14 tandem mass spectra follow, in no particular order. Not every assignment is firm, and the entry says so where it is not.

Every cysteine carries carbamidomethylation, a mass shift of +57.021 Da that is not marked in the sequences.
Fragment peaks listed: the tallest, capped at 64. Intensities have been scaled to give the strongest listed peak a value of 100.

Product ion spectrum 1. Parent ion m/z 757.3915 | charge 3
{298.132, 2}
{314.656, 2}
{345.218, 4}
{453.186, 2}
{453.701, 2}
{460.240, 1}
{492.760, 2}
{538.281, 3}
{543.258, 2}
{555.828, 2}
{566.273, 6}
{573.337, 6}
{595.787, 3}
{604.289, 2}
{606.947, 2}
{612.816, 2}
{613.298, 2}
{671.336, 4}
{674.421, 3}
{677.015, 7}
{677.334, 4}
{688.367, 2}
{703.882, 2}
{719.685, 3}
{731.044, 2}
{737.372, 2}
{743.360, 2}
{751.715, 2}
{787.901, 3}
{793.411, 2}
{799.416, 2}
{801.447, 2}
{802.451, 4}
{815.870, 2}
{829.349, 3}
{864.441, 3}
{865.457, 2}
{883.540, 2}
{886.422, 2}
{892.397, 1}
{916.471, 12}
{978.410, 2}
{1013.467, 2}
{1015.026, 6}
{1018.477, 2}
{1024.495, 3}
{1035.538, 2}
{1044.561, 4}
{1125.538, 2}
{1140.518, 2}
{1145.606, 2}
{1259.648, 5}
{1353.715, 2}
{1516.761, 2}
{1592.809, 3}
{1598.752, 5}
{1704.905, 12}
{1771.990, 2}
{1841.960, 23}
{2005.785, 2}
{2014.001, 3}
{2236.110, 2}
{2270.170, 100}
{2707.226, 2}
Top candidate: IEWHLNAFNTKDEVIDAVR
Estimated confidence: 0.99
Precursor error: +1.6 ppm
Labelled peaks:
m/z 345.218: y3
m/z 453.186: internal EWH
m/z 566.273: b4
m/z 573.337: y5
m/z 751.715: p-NH3(3+)
m/z 787.901: y14-NH3(2+)
m/z 793.411: b6
m/z 801.447: y7
m/z 864.441: b7
m/z 916.471: y8
m/z 1044.561: y9
m/z 1125.538: b9
m/z 1145.606: y10
m/z 1259.648: y11
m/z 1598.752: b13
m/z 1704.905: y15
m/z 1841.960: y16

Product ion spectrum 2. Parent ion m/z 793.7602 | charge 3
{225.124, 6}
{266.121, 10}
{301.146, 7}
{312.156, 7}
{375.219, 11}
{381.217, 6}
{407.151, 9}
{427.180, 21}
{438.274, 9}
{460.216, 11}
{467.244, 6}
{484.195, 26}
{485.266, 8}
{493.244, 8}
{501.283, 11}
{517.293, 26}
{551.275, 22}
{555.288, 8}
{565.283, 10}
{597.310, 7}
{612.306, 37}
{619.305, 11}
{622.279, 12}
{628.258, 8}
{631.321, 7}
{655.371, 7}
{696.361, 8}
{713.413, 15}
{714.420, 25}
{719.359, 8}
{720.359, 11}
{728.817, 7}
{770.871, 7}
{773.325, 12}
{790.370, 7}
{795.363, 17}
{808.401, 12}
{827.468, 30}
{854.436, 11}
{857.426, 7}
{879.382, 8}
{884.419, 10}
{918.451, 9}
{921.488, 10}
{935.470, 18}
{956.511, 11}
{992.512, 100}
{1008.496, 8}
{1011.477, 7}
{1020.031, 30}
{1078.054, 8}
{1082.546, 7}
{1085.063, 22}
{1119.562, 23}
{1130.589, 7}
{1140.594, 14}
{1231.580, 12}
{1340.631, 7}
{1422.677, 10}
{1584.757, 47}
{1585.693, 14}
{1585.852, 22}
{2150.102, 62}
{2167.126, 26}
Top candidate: VLQSNIQHVQLYENPVLQEK
Estimated confidence: 0.90
Precursor error: -0.3 ppm
Labelled peaks:
m/z 407.151: internal YEN
m/z 501.283: b9-H2O(2+)
m/z 517.293: y4
m/z 551.275: y9-H2O(2+)
m/z 655.371: b6
m/z 713.413: y6
m/z 827.468: y7
m/z 854.436: y14-NH3(2+)
m/z 956.511: y8
m/z 1020.031: y17(2+)
m/z 1119.562: y9
m/z 1130.589: b10-NH3
m/z 1140.594: y19(2+)
m/z 2150.102: y18-NH3
m/z 2167.126: y18

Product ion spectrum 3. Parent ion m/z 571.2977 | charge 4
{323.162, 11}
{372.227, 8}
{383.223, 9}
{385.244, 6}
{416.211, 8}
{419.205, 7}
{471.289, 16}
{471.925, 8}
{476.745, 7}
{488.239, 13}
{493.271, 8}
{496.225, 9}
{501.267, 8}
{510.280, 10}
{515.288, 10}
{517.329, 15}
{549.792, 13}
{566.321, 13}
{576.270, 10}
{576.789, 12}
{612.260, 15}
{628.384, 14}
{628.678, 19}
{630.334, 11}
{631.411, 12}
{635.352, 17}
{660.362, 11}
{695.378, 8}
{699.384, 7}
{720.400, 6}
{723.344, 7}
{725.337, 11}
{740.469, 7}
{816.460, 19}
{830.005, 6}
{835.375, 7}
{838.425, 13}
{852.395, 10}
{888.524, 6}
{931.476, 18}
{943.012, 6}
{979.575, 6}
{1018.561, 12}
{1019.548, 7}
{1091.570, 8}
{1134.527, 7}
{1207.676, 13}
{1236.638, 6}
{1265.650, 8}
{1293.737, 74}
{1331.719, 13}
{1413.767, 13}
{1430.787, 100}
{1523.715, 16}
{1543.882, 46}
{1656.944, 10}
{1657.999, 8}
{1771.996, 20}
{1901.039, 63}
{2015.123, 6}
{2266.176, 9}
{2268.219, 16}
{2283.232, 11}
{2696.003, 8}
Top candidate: SGNQHKAEVEAIMEQLKELK
Estimated confidence: 0.90
Precursor error: -5.2 ppm
Labelled peaks:
m/z 501.267: y8-NH3(2+)
m/z 517.329: y4
m/z 566.321: y9(2+)
m/z 576.270: b11(2+)
m/z 723.344: b7
m/z 740.469: y6-H2O
m/z 835.375: b8-NH3
m/z 852.395: b8
m/z 1018.561: y8
m/z 1134.527: b11-NH3
m/z 1331.719: y11
m/z 1413.767: y12-NH3
m/z 1430.787: y12

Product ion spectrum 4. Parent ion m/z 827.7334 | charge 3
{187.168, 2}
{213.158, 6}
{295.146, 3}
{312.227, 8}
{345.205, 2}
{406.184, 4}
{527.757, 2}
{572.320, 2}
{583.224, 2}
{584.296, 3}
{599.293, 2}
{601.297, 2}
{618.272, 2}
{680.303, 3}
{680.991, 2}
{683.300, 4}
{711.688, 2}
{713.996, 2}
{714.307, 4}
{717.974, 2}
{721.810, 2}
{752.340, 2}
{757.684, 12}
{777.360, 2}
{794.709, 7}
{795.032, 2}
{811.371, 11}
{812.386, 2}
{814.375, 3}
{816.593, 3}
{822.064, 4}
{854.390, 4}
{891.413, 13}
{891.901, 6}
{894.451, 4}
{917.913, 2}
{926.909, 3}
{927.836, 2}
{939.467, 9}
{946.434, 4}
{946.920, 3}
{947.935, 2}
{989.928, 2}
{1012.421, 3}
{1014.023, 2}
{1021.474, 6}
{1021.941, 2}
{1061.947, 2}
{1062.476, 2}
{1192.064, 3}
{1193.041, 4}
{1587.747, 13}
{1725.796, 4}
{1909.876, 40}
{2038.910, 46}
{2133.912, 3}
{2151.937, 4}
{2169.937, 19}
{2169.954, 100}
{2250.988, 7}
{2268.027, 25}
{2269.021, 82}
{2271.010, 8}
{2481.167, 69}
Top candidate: VLVMEGAGHPCYLDKPDEWHK
Estimated confidence: 0.99
Precursor error: +6.7 ppm
Labelled peaks:
m/z 213.158: b2
m/z 312.227: b3
m/z 406.184: y6(2+)
m/z 527.757: y8(2+)
m/z 572.320: b5
m/z 584.296: y9(2+)
m/z 599.293: y4
m/z 714.307: y5
m/z 777.360: internal PCYLDK
m/z 794.709: y20(3+)
m/z 811.371: y6
m/z 822.064: p-NH3(3+)
m/z 854.390: y13-NH3(2+)
m/z 891.413: y14(2+)
m/z 894.451: b9
m/z 917.913: y15-H2O(2+)
m/z 926.909: y15(2+)
m/z 939.467: y7
m/z 946.434: y16-H2O(2+)
m/z 946.920: y16-NH3(2+)
m/z 1587.747: y12
m/z 1909.876: y16
m/z 2038.910: y17
m/z 2151.937: y18-H2O
m/z 2169.954: y18
m/z 2250.988: y19-H2O
m/z 2269.021: y19
m/z 2481.167: p

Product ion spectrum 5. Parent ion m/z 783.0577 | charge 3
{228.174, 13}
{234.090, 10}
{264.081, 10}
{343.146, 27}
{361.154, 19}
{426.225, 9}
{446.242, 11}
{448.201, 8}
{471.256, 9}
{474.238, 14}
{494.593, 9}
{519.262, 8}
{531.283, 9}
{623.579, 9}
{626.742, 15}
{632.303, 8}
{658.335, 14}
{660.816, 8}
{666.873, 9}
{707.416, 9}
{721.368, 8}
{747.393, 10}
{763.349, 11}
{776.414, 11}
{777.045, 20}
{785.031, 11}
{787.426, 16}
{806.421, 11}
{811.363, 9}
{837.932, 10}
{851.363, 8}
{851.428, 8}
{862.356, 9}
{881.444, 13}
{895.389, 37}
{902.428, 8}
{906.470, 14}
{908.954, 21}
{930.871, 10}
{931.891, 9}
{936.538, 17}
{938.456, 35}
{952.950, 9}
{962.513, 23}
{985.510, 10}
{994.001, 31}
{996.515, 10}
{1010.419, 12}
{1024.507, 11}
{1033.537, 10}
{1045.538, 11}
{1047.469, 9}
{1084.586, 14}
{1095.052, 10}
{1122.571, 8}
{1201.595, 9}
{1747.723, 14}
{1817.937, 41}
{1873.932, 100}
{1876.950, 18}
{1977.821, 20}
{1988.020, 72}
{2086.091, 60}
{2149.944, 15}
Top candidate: CTVIGGSGFLGQHM[Oxidation]VEQLLER
Estimated confidence: 0.90
Precursor error: +2.2 ppm
Labelled peaks:
m/z 234.090: a2
m/z 343.146: b3-H2O
m/z 361.154: b3
m/z 446.242: a4
m/z 474.238: b4
m/z 777.045: p-H2O(3+)
m/z 787.426: y6
m/z 908.954: y16(2+)
m/z 985.510: y18-NH3(2+)
m/z 994.001: y18(2+)
m/z 1033.537: y8
m/z 1873.932: y17
m/z 2086.091: y19

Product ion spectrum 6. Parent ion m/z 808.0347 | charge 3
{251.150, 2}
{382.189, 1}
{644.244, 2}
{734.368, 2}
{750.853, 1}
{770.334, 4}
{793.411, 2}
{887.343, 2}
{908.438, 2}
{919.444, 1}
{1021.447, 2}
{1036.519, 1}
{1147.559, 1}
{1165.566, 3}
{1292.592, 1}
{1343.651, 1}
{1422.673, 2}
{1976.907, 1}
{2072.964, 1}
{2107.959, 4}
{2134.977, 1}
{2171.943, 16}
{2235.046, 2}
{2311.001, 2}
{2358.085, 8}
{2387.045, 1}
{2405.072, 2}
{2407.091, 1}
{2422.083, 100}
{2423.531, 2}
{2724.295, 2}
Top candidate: LHMDM[Oxidation]ENLQEEKDTEISSTR
Estimated confidence: 0.85
Not ruled out: LHM[Oxidation]DMENLQEEKDTEISSTR, probability 0.05
Positional isomers that this scan does not fully resolve.
Precursor error: +1.4 ppm
Labelled peaks (top candidate):
m/z 251.150: b2
m/z 382.189: b3
m/z 644.244: b5
m/z 770.334: y19(3+)
m/z 793.411: y7
m/z 887.343: b7
m/z 908.438: y8
m/z 1021.447: b17-H2O(2+)
m/z 1036.519: y9
m/z 1147.559: y10-H2O
m/z 1165.566: y10
m/z 1422.673: y12
m/z 1976.907: y17-CH4SO
m/z 2171.943: y18
m/z 2422.083: p

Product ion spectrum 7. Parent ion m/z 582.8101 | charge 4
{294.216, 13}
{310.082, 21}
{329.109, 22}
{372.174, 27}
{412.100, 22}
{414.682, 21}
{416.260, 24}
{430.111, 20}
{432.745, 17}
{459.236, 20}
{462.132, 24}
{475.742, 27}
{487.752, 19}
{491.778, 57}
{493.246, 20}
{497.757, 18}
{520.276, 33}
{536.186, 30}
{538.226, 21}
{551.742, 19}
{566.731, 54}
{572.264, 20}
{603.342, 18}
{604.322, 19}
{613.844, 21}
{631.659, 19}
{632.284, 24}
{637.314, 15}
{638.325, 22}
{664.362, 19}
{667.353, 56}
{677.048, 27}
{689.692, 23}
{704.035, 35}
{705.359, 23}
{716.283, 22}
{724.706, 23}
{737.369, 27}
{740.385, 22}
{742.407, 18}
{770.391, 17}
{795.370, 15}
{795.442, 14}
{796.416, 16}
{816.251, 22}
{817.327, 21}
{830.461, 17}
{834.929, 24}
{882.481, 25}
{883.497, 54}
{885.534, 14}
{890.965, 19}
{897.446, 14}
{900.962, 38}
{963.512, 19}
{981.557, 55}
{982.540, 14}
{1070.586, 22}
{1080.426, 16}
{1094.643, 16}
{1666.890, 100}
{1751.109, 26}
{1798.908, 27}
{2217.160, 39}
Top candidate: LSTTKMSVQEEIVSKHNQLR
Estimated confidence: 0.90
Precursor error: -6.6 ppm
Labelled peaks:
m/z 372.174: internal EEI
m/z 416.260: y3
m/z 432.745: y7-H2O(2+)
m/z 493.246: internal HNQL
m/z 603.342: y10-H2O(2+)
m/z 638.325: b17(3+)
m/z 667.353: y5
m/z 830.461: b8-H2O
m/z 882.481: y7
m/z 890.965: b16-H2O(2+)
m/z 963.512: y16(2+)
m/z 981.557: y8
m/z 1094.643: y9
m/z 1666.890: y14
m/z 1798.908: b16

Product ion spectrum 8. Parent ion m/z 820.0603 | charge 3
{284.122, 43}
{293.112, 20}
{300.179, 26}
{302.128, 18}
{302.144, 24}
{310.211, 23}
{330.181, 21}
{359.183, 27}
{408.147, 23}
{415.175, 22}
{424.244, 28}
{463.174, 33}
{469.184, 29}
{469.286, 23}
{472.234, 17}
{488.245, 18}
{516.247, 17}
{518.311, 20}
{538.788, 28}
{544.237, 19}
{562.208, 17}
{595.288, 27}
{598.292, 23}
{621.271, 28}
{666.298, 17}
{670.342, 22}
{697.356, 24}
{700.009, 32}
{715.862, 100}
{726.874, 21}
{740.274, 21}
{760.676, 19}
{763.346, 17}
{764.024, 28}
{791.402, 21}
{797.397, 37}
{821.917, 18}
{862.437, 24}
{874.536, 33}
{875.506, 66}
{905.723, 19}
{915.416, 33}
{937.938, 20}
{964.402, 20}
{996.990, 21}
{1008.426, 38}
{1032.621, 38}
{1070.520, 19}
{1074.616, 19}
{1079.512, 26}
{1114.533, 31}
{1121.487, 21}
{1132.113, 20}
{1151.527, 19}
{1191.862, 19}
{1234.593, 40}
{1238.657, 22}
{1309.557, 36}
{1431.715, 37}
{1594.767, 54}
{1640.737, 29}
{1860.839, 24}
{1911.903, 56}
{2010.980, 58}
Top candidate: ETAFVTSEYPVILSFENHCSK
Estimated confidence: 0.90
Precursor error: +2.8 ppm
Labelled peaks:
m/z 284.122: b3-H2O
m/z 715.862: y12(2+)
m/z 797.397: y13(2+)
m/z 996.990: y17-NH3(2+)
m/z 1008.426: y8
m/z 1070.520: y18-NH3(2+)
m/z 1114.533: y19(2+)
m/z 1234.593: y10

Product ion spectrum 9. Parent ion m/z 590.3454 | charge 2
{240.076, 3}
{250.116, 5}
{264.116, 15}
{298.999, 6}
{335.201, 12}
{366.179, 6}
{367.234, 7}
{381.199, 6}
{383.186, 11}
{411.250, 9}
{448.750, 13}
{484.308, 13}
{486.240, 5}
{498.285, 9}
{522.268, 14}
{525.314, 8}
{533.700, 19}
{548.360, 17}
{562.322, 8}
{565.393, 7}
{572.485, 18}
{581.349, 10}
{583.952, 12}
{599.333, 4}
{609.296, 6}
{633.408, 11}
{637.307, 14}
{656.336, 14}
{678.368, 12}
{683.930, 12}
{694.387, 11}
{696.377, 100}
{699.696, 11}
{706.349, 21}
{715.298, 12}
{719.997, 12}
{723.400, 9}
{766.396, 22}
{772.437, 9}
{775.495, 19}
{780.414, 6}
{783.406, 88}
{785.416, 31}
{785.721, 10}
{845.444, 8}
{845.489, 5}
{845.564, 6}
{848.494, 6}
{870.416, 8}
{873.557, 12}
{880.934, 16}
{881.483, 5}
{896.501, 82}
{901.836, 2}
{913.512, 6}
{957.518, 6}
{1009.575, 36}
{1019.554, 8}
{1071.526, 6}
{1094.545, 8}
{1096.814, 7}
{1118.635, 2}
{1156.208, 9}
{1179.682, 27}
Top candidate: AVLLSPLSHSR
Estimated confidence: 0.99
Precursor error: -0.8 ppm
Labelled peaks:
m/z 381.199: y3-H2O
m/z 448.750: y8(2+)
m/z 484.308: b5
m/z 486.240: y4
m/z 522.268: internal PLSHS
m/z 678.368: y6-H2O
m/z 696.377: y6
m/z 783.406: y7
m/z 896.501: y8
m/z 1009.575: y9
m/z 1179.682: p

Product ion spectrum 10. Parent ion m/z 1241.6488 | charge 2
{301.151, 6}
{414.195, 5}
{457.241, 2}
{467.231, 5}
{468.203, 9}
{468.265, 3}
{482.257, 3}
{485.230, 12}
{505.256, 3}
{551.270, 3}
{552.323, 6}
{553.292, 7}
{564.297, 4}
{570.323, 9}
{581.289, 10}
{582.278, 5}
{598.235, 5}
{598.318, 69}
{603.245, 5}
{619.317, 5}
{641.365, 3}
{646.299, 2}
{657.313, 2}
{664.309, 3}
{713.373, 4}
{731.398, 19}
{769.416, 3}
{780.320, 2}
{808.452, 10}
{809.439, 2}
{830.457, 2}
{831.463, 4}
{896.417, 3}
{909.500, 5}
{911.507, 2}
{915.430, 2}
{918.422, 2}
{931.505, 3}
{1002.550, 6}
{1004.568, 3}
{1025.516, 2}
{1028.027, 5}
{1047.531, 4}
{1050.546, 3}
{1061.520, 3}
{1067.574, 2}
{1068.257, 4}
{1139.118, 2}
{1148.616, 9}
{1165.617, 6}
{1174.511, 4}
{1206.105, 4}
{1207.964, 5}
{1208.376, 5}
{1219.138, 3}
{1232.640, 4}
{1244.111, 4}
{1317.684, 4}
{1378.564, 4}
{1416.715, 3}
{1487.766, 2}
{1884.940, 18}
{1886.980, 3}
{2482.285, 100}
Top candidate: ALDQGIPITSASYYATVSLEQVR
Estimated confidence: 0.99
Precursor error: +3.2 ppm
Labelled peaks:
m/z 414.195: internal LDQG
m/z 467.231: b5-H2O
m/z 468.203: b5-NH3
m/z 485.230: b5
m/z 570.323: a6
m/z 581.289: b6-NH3
m/z 598.318: b6
m/z 731.398: y6
m/z 808.452: b8
m/z 830.457: y7
m/z 909.500: b9
m/z 931.505: y8
m/z 1002.550: y9
m/z 1028.027: y19(2+)
m/z 1050.546: b11-NH3
m/z 1067.574: b11
m/z 1148.616: y10-NH3
m/z 1165.617: y10
m/z 1206.105: y22(2+)
m/z 1232.640: p-H2O(2+)
m/z 1317.684: b13
m/z 1884.940: y17

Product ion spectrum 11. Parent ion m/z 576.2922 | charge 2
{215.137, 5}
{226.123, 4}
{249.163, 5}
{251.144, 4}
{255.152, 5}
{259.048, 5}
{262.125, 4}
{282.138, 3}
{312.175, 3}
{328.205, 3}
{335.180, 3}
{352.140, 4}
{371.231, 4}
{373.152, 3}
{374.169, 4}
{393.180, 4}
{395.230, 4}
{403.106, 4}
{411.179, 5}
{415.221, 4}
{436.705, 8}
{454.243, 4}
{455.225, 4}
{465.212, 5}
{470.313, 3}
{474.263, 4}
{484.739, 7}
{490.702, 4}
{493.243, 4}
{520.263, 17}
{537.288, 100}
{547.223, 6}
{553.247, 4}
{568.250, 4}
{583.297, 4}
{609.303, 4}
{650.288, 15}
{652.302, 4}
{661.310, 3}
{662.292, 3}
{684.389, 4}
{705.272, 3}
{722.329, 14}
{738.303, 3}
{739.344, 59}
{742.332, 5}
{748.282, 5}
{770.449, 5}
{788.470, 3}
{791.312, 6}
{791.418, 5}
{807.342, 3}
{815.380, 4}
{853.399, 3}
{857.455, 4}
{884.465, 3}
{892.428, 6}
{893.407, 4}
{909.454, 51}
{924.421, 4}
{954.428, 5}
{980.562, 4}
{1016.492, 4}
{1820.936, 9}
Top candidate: EIGISDPQHR
Estimated confidence: 0.90
Precursor error: -2.8 ppm
Labelled peaks:
m/z 215.137: a2
m/z 282.138: b3-H2O
m/z 312.175: y2
m/z 395.230: b4-H2O
m/z 455.225: y8(2+)
m/z 520.263: y4-NH3
m/z 537.288: y4
m/z 652.302: y5
m/z 722.329: y6-NH3
m/z 739.344: y6
m/z 892.428: y8-NH3
m/z 909.454: y8

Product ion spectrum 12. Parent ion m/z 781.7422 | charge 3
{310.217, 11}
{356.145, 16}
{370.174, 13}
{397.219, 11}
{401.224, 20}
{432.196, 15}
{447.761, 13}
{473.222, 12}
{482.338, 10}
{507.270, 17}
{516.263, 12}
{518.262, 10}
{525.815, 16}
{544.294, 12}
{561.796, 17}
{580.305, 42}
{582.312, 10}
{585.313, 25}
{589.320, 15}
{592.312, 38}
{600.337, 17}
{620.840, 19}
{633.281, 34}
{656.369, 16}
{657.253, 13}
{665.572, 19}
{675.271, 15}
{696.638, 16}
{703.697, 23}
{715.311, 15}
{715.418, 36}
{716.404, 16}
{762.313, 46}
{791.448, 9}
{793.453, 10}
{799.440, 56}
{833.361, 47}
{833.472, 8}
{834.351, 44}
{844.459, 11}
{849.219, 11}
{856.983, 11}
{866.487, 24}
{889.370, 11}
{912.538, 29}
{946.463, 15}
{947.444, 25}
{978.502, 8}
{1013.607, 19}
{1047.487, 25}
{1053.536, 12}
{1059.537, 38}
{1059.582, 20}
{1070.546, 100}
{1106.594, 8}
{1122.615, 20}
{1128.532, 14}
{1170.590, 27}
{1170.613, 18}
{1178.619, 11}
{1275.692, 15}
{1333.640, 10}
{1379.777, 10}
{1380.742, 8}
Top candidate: MREVLLGIVGDLTIAESNCPR
Estimated confidence: 0.90
Precursor error: -1.6 ppm
Labelled peaks:
m/z 432.196: y3
m/z 447.761: b8-H2O(2+)
m/z 516.263: b4
m/z 525.815: b10-H2O(2+)
m/z 633.281: y5
m/z 762.313: y6
m/z 791.448: b15(2+)
m/z 799.440: b7
m/z 833.361: y7
m/z 912.538: b8
m/z 1047.487: y9
m/z 1106.594: y20(2+)
m/z 1379.777: b13-H2O
m/z 1380.742: b13-NH3

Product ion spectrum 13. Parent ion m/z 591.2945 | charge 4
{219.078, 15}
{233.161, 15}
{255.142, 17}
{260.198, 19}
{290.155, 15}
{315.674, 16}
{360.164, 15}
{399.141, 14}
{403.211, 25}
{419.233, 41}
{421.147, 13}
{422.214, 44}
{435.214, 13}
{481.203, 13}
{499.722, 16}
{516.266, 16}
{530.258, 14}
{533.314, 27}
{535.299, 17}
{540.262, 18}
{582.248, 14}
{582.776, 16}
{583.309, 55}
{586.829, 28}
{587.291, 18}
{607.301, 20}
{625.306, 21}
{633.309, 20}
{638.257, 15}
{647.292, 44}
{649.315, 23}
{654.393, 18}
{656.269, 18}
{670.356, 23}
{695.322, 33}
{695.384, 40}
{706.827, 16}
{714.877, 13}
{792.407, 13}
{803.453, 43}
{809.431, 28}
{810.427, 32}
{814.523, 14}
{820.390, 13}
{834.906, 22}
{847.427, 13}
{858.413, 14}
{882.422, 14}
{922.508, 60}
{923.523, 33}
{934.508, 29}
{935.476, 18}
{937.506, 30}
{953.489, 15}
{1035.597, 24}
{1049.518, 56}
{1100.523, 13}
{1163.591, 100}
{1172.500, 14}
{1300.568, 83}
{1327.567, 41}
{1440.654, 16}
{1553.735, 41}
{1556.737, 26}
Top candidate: GLHNLCAYCTHILNLYFPR
Estimated confidence: 0.99
Precursor error: -0.9 ppm
Labelled peaks:
m/z 255.142: y2-NH3
m/z 399.141: internal CTH
m/z 419.233: y3
m/z 422.214: b4
m/z 535.299: b5
m/z 586.829: y9(2+)
m/z 695.322: b6
m/z 695.384: y5
m/z 792.407: y6-NH3
m/z 809.431: y6
m/z 882.422: b15-NH3(2+)
m/z 922.508: y7
m/z 1035.597: y8
m/z 1172.500: b10-H2O
m/z 1327.567: b11
m/z 1440.654: b12
m/z 1553.735: b13

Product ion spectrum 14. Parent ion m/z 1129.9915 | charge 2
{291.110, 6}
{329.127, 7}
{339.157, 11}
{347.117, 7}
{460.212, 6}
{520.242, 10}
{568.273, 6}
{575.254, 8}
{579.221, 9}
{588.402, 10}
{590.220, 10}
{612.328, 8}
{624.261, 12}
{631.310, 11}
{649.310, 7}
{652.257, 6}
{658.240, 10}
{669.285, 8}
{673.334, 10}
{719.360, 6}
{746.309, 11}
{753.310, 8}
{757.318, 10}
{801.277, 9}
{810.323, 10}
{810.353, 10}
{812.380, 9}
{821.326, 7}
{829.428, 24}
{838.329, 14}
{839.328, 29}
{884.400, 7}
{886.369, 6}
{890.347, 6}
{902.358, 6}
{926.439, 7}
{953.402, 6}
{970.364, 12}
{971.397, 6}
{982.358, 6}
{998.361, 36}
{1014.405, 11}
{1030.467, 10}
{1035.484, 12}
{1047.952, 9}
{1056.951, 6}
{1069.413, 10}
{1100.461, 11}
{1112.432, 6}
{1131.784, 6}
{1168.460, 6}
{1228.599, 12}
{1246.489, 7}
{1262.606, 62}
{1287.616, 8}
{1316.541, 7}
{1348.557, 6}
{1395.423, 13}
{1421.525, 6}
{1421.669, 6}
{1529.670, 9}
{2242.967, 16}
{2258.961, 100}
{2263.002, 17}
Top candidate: FTGCWWCPTASWEGSEGLK
Estimated confidence: 0.60
Not ruled out: something unlisted, probability 0.40
Labelled peaks:
m/z 624.261: a5
m/z 631.310: y12(2+)
m/z 652.257: b5
m/z 719.360: y7
m/z 838.329: b6
m/z 998.361: b7
m/z 1047.952: y18-NH3(2+)
m/z 2258.961: p

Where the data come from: Sample organism: Mus musculus. Enzyme: trypsin. Data acquired on timsTOF Pro. Peaks come from MaxQuant's processed lists, in which most multiply charged fragments are given as 1+.